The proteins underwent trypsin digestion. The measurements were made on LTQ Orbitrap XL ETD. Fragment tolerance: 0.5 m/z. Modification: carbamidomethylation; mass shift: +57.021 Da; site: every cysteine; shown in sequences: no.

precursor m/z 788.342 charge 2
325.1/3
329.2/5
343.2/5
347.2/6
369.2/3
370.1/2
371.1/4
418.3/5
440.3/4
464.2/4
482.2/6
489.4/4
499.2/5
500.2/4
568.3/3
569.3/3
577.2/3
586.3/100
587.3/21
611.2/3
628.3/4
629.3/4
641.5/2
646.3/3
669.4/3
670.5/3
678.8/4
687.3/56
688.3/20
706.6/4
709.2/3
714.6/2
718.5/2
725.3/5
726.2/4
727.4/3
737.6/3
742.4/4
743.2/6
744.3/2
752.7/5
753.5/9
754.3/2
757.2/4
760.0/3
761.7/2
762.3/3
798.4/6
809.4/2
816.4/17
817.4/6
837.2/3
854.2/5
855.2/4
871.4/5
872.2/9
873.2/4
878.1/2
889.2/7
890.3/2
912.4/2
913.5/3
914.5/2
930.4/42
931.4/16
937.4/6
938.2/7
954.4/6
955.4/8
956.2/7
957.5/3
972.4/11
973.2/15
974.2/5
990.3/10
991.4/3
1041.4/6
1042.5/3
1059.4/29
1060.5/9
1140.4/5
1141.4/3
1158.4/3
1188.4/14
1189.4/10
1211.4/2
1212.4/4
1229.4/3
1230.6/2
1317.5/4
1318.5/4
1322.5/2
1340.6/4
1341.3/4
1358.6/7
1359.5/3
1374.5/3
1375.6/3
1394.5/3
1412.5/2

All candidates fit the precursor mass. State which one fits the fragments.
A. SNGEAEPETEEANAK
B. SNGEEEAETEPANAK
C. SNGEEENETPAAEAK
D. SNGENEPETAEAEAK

Candidate C, SNGEEENETPAAEAK.

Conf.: 0.99
Assigned peaks: y3 (347.2) | y4 (418.3) | y5 (489.4) | y6 (586.3) | y7 (687.3) | y8 (816.4) | y9 (930.4) | y10 (1059.4) | y11 (1188.4) | y12 (1317.5) | y13 (1374.5) | b6 (646.3) | b8 (889.2) | b9 (990.3) | b11 (1158.4) | b12 (1229.4) | b13 (1358.6) | y6-H2O (568.3) | y8-H2O (798.4) | y9-H2O (912.4) | y10-H2O (1041.4) | b4-NH3 (371.1) | b6-H2O (628.3) | b7-NH3 (743.2) | b8-NH3 (872.2) | b9-H2O (972.4) | b9-NH3 (973.2) | b11-H2O (1140.4) | b12-H2O (1211.4) | b12-NH3 (1212.4) | b14-NH3 (1412.5) | y6 13C (587.3) | y7 13C (688.3) | b7-NH3 13C (744.3) | y8 13C (817.4) | b8-NH3 13C (873.2) | b8 13C (890.3) | y9 13C (931.4) | b9-NH3 13C (974.2) | b9 13C (991.4) | y10 13C (1060.5) | y11 13C (1189.4) | b12 13C (1230.6) | y12 13C (1318.5) | b13 13C (1359.5) | y13 13C (1375.6)